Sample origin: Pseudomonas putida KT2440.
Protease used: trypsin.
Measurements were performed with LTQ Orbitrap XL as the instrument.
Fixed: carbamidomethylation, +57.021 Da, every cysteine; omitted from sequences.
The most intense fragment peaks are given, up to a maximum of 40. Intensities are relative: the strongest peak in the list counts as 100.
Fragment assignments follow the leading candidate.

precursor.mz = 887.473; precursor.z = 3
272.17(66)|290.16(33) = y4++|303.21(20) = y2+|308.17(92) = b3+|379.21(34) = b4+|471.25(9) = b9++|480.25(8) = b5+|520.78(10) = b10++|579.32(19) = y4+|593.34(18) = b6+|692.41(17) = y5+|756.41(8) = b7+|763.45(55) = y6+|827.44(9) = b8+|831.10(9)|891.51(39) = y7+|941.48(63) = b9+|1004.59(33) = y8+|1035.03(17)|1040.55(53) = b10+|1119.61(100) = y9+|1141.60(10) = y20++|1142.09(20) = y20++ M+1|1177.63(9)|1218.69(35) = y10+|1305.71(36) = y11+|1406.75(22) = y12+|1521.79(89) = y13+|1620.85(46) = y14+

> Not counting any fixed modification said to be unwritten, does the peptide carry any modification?
No reportable modification.

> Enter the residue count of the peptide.
Its length is 24 residues.

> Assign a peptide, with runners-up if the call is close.
GIHATLYANVVDTSVDLQALFEKR
Estimated confidence: firm, 99%
Also possible: none in contention